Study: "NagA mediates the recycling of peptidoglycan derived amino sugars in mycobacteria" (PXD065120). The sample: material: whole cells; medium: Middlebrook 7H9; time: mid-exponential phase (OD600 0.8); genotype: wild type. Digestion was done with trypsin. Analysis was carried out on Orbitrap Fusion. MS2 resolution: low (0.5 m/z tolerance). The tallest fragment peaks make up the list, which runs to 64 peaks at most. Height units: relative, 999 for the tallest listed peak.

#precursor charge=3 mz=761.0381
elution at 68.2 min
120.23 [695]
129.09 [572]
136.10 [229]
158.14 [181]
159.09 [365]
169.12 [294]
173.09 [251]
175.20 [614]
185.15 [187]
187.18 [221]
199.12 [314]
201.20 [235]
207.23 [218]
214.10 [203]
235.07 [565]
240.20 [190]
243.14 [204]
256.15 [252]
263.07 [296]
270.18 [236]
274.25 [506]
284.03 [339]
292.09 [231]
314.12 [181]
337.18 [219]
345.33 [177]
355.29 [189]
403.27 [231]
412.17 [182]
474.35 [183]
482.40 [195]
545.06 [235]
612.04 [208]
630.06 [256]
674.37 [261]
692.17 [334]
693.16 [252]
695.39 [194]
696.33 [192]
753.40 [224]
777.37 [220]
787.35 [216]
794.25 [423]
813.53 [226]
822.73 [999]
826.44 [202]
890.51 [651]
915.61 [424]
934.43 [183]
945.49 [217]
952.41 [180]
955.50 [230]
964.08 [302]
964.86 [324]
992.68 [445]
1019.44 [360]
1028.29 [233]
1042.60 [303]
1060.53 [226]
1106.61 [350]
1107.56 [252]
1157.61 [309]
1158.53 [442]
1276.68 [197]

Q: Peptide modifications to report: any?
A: No modifications to list.

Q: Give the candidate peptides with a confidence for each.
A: EPAGPWGPGRPTEAADAFEAVR
Estimated confidence: 99%

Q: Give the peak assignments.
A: 175.20 [y1]; 274.25 [y2]; 345.33 [y3]; 173.09 [y3^2]; 474.35 [y4]; 692.17 [y6]; 1276.68 [y12]; 794.25 [y15^2]; 822.73 [y16^2]; 915.61 [y17^2]; 964.08 [y18^2]; 992.68 [y19^2]; 1028.29 [y20^2]; 355.29 [b4]; 695.39 [b7]; 158.14 [y1-17]; 256.15 [y2-18]; 674.37 [y6-18]; 1060.53 [y10-18]; 630.06 [y12-18^2]; 813.53 [y16-18^2]; 337.18 [b4-18]; 199.12 [a2]; 270.18 [a3]; 120.23 [immonium F]; 159.09 [immonium W]

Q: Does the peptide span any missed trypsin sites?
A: Count: 0.

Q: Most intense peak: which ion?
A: m/z 822.73 is y16^2: the last 16 residues (GPGRPTEAADAFEAVR), charge 2+.

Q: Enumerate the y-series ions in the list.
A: y1, y2, y3, y4, y6, y12, y15, y16, y17, y18, y19 and y20.

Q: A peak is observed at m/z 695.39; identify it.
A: The m/z 695.39 peak is b7, meaning the first 7 residues (EPAGPWG), charge 1+.